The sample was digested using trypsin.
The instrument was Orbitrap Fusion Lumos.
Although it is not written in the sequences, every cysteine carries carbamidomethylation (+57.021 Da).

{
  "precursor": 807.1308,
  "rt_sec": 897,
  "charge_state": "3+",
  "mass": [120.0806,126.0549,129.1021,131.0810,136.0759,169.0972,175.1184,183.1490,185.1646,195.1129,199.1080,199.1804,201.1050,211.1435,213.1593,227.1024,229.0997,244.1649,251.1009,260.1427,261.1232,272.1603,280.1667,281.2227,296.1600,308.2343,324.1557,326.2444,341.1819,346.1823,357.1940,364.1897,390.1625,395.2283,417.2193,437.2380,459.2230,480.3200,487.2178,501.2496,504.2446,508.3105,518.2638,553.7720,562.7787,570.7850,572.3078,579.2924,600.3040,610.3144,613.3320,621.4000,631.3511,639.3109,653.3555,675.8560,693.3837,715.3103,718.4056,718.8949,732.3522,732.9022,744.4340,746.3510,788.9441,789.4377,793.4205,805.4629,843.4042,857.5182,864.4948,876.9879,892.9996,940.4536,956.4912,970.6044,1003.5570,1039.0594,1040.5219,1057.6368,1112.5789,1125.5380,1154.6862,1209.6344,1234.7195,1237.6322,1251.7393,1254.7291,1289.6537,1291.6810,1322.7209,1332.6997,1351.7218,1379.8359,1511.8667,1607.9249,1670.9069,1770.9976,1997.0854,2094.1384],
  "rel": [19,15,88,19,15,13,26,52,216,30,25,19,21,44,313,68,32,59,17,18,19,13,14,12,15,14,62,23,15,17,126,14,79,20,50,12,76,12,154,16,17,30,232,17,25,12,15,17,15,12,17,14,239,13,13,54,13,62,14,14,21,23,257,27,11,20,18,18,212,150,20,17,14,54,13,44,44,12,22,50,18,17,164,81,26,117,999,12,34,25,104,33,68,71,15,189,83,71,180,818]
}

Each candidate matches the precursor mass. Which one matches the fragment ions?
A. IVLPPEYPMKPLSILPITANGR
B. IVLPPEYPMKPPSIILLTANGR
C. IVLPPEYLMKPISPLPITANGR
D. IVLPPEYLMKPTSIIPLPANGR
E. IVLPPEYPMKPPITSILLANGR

B, which is IVLPPEYPMKPPSIILLTANGR.

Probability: 0.99
Peak assignments: 175.1184 (y1 +R), 346.1823 (y3 +NG), 417.2193 (y4 +A), 518.2638 (y5 +T), 631.3511 (y6 +L), 744.4340 (y7 +L), 857.5182 (y8 +I), 970.6044 (y9 +I), 1057.6368 (y10 +S), 1154.6862 (y11 +P), 1251.7393 (y12 +P), 1379.8359 (y13 +K), 1607.9249 (y15 +PM), 1770.9976 (y16 +Y), 1997.0854 (y18 +PE), 2094.1384 (y19 +P), 213.1593 (b2 +IV), 326.2444 (b3 +L), 1234.7195 (y12-NH3), 876.9879 (y16-H2O++), 1039.0594 (y19-NH3++), 308.2343 (b3-H2O), 185.1646 (a2), 183.1490 (internal LP-CO), 195.1129 (internal PP), 199.1080 (internal PE-CO), 201.1050 (internal PM-CO), 211.1435 (internal LP), 227.1024 (internal PE), 229.0997 (internal PM), 260.1427 (internal MK), 261.1232 (internal YP), 324.1557 (internal PPE), 357.1940 (internal PMK), 390.1625 (internal PEY), 395.2283 (internal PPSI), 437.2380 (internal LPPE), 487.2178 (internal PPEY), 508.3105 (internal PPSII), 621.4000 (internal PPSIIL), 715.3103 (internal PPEYPM), 746.3510 (internal PEYPMK), 136.0759 (Imm-Y)